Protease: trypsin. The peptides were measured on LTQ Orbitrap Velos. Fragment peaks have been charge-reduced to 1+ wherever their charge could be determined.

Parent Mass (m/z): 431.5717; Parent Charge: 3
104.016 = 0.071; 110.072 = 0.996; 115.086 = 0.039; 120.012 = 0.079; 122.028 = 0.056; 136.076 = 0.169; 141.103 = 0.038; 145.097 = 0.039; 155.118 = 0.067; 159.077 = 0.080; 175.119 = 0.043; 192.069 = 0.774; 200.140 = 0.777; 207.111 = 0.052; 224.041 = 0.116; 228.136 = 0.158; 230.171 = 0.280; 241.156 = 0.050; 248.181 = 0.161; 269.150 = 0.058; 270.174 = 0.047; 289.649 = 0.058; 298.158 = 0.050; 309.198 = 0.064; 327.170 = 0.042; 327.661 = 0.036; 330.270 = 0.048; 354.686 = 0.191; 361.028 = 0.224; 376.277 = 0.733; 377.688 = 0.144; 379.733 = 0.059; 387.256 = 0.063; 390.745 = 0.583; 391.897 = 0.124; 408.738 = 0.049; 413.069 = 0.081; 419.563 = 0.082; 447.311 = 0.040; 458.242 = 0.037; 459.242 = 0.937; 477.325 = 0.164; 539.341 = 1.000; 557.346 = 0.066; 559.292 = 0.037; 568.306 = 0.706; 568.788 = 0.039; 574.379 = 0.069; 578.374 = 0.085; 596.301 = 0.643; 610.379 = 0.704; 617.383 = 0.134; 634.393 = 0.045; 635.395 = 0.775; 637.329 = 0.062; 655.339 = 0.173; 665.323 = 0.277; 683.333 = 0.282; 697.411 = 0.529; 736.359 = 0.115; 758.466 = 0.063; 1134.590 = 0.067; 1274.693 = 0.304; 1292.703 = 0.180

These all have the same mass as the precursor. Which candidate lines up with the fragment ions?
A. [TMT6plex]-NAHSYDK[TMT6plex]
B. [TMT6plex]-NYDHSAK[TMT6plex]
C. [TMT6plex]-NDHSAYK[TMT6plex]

C: [TMT6plex]-NDHSAYK[TMT6plex].

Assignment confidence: 99%
Peak identities: y1 +K[TMT6plex] 376.28; y2 +Y 539.34; y2^2+ 270.17; y3 +A 610.38; y4 +S 697.41; b2 +[TMT6plex]-ND 459.24; b3 +H 596.30; b4 +S 683.33; b5^2+ +A 377.69; y5-18^2+ 408.74; b3-18^2+ 289.65; b4-18 665.32; b5-18 736.36; a3 568.31; a4 655.34; parent 1292.70; int SA 159.08; imm. H 110.07; imm. Y 136.08; cleaved tag 230.17